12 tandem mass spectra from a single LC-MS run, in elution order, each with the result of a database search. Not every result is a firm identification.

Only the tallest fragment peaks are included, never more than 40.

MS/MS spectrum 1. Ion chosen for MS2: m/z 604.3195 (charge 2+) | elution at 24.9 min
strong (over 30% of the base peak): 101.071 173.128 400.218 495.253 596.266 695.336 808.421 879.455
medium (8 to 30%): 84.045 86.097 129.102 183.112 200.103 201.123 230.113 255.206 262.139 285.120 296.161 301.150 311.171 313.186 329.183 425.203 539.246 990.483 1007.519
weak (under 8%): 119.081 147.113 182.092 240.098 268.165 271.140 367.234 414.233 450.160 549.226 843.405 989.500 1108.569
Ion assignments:
immonium Q-NH3 84.045
immonium L/I 86.097
immonium Q 101.071
y1-H2O 129.102
y1 147.113
a2 173.128
b2-H2O 183.112
int(QA) 200.103
b2 201.123
int(TQ) 230.113
y2 262.139
int(VGN) 271.140
int(TQA) 301.150
b3-H2O 311.171
int(QAI) 313.186
b3 329.183
b4 400.218
int(TQAI) 414.233
y3 425.203
int(GNYD) 450.160
y9-H2O^2+ 495.253
y4 539.246
y5 596.266
y6 695.336
y7 808.421
y8 879.455
y9-H2O 989.500
y9-NH3 990.483
y9 1007.519
y10 1108.569
Candidates, best first:
  VTQAIVGNYDK, 99%
Molecular formula: C53H86N14O18 | Explained intensity: 91% | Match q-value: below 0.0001 | Taxon: Sordaria macrospora

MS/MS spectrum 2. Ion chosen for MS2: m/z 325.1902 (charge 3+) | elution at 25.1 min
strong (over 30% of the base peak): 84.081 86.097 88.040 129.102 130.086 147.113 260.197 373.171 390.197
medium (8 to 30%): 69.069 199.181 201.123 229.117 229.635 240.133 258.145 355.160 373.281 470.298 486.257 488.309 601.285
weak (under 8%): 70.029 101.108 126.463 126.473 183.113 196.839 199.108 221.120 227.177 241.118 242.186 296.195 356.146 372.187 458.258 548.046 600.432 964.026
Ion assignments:
immonium K-NH3 84.081
immonium L/I 86.097
immonium D 88.040
a1 101.108
y1-H2O 129.102
y1-NH3 130.086
y1 147.113
int(LL-CO) 199.181
int(DI-CO) 201.123
int(LL) 227.177
int(DI) 229.117
b2-H2O 240.133
b2-NH3 241.118
y2-H2O 242.186
b2 258.145
y2 260.197
b3-H2O 355.160
b3-NH3 356.146
b3 373.171
y3 373.281
a4 458.258
y4-H2O 470.298
b4 486.257
y4 488.309
b5 601.285
Candidates, best first:
  KEDIDLLK, 99%
Molecular formula: C43H76N10O15 | Explained intensity: 87% | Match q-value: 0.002 | Taxon: Sordaria macrospora

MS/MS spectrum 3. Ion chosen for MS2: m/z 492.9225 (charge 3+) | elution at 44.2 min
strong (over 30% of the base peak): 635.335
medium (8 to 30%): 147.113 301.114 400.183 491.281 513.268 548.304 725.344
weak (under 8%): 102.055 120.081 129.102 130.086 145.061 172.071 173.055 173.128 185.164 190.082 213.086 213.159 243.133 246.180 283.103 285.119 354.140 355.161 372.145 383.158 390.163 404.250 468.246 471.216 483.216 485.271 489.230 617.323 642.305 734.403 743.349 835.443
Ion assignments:
immonium E 102.055
y1-H2O 129.102
y1-NH3 130.086
a2 145.061
y1 147.113
b2 173.055
int(VL-CO) 185.164
int(VL) 213.159
int(LE) 243.133
y2 246.180
b3-H2O 283.103
b3 301.114
b4-NH3 383.158
b4 400.183
y4 404.250
a5 485.271
y5 491.281
b5 513.268
y6 548.304
y7-H2O 617.323
y7 635.335
b6 642.305
b7-H2O 725.344
y8 734.403
b7 743.349
y9 835.443
Candidates, best first:
  N[Deamidated]GQVLETVSGSSAVK, 95%
Molecular formula: C61H105N17O25 | Explained intensity: 84% | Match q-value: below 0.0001 | Taxon: Sordaria macrospora

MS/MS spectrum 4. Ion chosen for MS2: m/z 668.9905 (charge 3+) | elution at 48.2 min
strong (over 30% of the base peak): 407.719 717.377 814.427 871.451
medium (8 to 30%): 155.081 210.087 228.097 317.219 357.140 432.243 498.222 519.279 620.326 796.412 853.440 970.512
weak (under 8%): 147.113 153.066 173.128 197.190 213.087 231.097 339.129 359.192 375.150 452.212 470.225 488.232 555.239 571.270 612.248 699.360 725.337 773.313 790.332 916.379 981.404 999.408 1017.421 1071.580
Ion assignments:
y1 147.113
int(GP) 155.081
int(TE-H2O) 213.087
b3-H2O 228.097
int(TE) 231.097
y3 317.219
b4-H2O 357.140
y7^2+ 359.192
b4 375.150
y8^2+ 407.719
y4 432.243
b5-H2O 470.225
b5 488.232
int(PPTSN[Deamidated]) 498.222
y5 519.279
int(PPTSN[Deamidated]G) 555.239
int(PTSN[Deamidated]GI) 571.270
y6 620.326
y7-H2O 699.360
y7 717.377
b8-NH3 773.313
b8 790.332
y8-H2O 796.412
y8 814.427
y9-H2O 853.440
y9 871.451
b10-H2O 916.379
y10 970.512
b11-H2O 1017.421
y11 1071.580
Candidates, best first:
  GSTEIGNMGSTVGPPTSN[Deamidated]GIK, 99%
Molecular formula: C82H137N23O33S | Explained intensity: 90% | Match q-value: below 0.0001 | Taxon: Sordaria macrospora

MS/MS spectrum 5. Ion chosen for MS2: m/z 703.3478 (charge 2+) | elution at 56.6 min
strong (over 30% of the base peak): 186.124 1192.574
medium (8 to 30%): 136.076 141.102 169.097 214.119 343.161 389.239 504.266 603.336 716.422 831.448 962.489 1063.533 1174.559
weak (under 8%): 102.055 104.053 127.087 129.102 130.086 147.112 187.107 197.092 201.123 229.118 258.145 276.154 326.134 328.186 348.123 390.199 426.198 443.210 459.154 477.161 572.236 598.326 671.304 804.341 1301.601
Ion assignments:
immonium E 102.055
immonium M 104.053
y1-H2O 129.102
y1-NH3 130.086
y1 147.112
a2 186.124
b2-NH3 197.092
int(VE-CO) 201.123
b2 214.119
int(VE) 229.118
y2-H2O 258.145
y2 276.154
b3-NH3 326.134
int(DLV) 328.186
b3 343.161
int(TMD) 348.123
y3 389.239
b4-H2O 426.198
int(ETMD) 477.161
y4 504.266
y5 603.336
y6 716.422
y7 831.448
y8 962.489
y9 1063.533
y10-H2O 1174.559
y10 1192.574
Candidates, best first:
  NVETMDLVN[Deamidated]IEK, 99%
Molecular formula: C59H100N14O23S | Explained intensity: 83% | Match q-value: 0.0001 | Taxon: Sordaria macrospora

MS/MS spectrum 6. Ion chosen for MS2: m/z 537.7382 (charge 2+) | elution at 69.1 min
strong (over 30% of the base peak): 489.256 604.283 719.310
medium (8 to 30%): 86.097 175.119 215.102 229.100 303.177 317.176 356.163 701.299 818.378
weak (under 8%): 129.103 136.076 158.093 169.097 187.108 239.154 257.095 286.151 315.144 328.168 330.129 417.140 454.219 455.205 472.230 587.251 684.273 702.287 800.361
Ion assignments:
immonium L/I 86.097
y1-NH3 158.093
y1 175.119
int(VD-CO) 187.108
int(VD) 215.102
a2 229.100
b2 257.095
y2-NH3 286.151
y2 303.177
int(WQ) 315.144
a3 328.168
int(VDD) 330.129
b3 356.163
int(DDW) 417.140
y3-NH3 472.230
y3 489.256
y4-NH3 587.251
y4 604.283
y5-H2O 701.299
y5-NH3 702.287
y5 719.310
y6-H2O 800.361
y6 818.378
Candidates, best first:
  C[Pyro-carbamidomethyl]LVDDWQR, 75%

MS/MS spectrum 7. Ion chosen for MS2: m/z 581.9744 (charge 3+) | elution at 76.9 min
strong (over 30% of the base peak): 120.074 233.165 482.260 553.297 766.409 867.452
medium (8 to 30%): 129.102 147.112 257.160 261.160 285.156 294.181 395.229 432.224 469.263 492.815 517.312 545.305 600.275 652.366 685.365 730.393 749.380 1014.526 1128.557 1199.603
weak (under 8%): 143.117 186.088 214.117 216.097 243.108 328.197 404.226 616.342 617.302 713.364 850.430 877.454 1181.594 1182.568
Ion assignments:
y1-H2O 129.102
y1 147.112
int(AN) 186.088
int(NV) 214.117
int(TN) 216.097
a2 233.165
b2 261.160
int(NVA) 285.156
y2 294.181
y3 395.229
a5 404.226
b5 432.224
y4 482.260
a6 517.312
b6 545.305
y5 553.297
b7 616.342
y6 652.366
y13^2+ 685.365
b8-NH3 713.364
b8 730.393
y7-NH3 749.380
y7 766.409
y8-NH3 850.430
y8 867.452
b9 877.454
y9 1014.526
y10 1128.557
y11-H2O 1181.594
y11-NH3 1182.568
y11 1199.603
Candidates, best first:
  FIGGGIANFTNVASTFK, 99%
Molecular formula: C81H122N20O23 | Explained intensity: 82% | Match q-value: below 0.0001 | Taxon: Sordaria macrospora

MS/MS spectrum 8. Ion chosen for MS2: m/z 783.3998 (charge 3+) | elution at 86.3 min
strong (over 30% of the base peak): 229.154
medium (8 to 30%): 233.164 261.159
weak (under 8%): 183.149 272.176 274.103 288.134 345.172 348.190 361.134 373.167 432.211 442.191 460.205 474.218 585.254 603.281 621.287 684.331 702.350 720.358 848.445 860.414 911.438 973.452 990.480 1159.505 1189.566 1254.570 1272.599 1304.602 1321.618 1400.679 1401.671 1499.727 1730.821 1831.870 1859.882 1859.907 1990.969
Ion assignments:
y2 229.154
a2 233.164
b2 261.159
int(TGD) 274.103
int(TW) 288.134
int(WW-CO) 345.172
b3 348.190
int(STGD) 361.134
int(WW) 373.167
int(DDKT) 460.205
int(PEDDK) 585.254
b6-H2O 603.281
b6 621.287
y11^2+ 702.350
b7 720.358
b8 848.445
b11 1189.566
b12 1304.602
Candidates, best first:
  FLSTGDVKPEDDKTTWWIPL, 90%
Molecular formula: C110H162N24O33 | Explained intensity: 77% | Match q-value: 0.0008 | Taxon: Sordaria macrospora

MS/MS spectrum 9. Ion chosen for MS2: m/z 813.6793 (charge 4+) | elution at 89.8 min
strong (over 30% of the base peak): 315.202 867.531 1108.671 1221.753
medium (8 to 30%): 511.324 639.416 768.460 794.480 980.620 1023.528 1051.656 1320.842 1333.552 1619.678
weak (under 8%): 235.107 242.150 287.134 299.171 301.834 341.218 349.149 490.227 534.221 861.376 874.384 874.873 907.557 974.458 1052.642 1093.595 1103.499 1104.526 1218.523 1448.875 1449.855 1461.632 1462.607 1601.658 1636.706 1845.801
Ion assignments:
int(FS) 235.107
b3 242.150
int(QSA) 287.134
b4 299.171
y3 315.202
int(QVL) 341.218
y5 511.324
y6 639.416
y7 768.460
y8 867.531
y9 980.620
y10 1051.656
y11 1108.671
y12 1221.753
y14 1448.875
Candidates, best first:
  AIGGN[Deamidated]FLFSHLEDDQSAQVLGALVEKPVPAK, 60%
  AIGGNFLFSHLEDDQ[Deamidated]SAQVLGALVEKPVPAK, 15%
  AIGGNFLFSHLEDDQSAQ[Deamidated]VLGALVEKPVPAK, 10%
Localization is not certain.
Taxon: Sordaria macrospora

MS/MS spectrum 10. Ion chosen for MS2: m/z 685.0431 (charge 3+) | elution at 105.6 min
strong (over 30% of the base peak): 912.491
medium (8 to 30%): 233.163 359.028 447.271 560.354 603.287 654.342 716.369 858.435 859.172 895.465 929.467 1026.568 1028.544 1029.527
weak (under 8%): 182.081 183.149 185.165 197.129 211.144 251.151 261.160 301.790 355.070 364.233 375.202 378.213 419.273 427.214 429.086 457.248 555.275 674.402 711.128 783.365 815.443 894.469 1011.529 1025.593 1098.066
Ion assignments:
y1 182.081
int(PI-CO) 183.149
int(PV) 197.129
int(PI) 211.144
a2 233.163
int(LH) 251.151
b2 261.160
int(LHL) 364.233
b3 375.202
int(PVLH) 447.271
int(PITDGA) 555.275
int(PVLHL) 560.354
y5 603.287
int(PVLHLN) 674.402
y6 716.369
y7 815.443
b8 858.435
y8-NH3 895.465
y8 912.491
b9 929.467
b10-NH3 1011.529
y9 1025.593
b10 1028.544
Candidates, best first:
  FLNPITDGAVLPVLHLNGY, 99%
Molecular formula: C97H149N23O26 | Explained intensity: 75% | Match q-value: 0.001 | Taxon: Sordaria macrospora

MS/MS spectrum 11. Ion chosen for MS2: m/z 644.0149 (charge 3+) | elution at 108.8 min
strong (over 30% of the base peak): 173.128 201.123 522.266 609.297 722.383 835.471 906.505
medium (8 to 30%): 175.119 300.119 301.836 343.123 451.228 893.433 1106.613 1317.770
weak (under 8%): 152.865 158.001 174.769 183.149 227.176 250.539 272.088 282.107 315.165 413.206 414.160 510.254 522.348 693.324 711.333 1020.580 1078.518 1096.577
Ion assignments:
a2 173.128
y1 175.119
b2 201.123
int(LL) 227.176
int(PSD-H2O) 282.107
int(PSD) 300.119
b3 315.165
int(NPSD) 414.160
y3 451.228
int(PSDPI) 510.254
y4 522.266
y5 609.297
b7-H2O 693.324
b7 711.333
y6 722.383
y7 835.471
b9-H2O 893.433
y8 906.505
y10 1106.613
Candidates, best first:
  SLNPSDPISLALLSAFER, 99%
Molecular formula: C86H140N22O28 | Explained intensity: 87% | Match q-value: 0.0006 | Taxon: Sordaria macrospora

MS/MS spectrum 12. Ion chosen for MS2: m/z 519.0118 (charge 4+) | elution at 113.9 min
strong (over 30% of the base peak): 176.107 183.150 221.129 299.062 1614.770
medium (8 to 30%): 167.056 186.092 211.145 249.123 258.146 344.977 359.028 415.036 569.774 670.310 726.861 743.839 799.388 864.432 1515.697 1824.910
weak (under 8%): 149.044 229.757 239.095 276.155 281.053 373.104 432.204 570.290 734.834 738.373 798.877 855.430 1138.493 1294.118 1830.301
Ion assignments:
a2 221.129
b2 249.123
y2-H2O 258.146
y2 276.155
y11^2+ 569.774
y15-H2O^2+ 798.877
y16-H2O^2+ 855.430
y16^2+ 864.432
y14 1515.697
y15 1614.770
y17 1824.910
Candidates, best first:
  FTPIVDYVAAVAGQLVDEK and a calcium ion in place of two protons (+37.947 Da), position not fixed by the fragments, 40%

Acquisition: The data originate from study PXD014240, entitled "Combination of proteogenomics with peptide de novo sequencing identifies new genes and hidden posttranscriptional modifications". The sample comes from Sordaria macrospora. Sample details: strain: R19027 (wild type); genotype: wild type; genome: PRJNA391581; material: mycelium; time: 7 days; medium: BMM liquid medium; method: trypsin digestion, pH 8. The protein sample was treated with trypsin for digestion.